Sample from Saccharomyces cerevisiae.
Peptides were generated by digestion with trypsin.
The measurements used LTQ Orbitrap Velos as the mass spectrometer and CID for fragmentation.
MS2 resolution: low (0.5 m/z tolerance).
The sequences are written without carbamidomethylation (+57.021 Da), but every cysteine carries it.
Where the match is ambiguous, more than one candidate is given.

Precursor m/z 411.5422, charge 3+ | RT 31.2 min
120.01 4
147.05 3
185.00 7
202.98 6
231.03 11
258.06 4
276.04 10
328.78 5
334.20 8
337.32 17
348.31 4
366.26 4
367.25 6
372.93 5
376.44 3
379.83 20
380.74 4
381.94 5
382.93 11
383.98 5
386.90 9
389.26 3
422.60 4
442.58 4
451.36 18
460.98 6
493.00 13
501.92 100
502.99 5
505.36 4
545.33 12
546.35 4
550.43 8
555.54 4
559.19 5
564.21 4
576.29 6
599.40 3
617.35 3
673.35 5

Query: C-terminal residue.
Lysine (K).

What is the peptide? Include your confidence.
#1 DDTERNLLEK 99%

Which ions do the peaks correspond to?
{"y1+": 147.05, "y2+": 276.04, "y3+": 389.26, "y6++": 386.90, "y7++": 451.36, "y8++": 501.92, "y9++": 559.19, "b2+": 231.03, "b4+": 460.98, "b6++": 366.26, "b7++": 422.60, "a2+": 202.98, "y8-H2O++ or y8-NH3++": 493.00}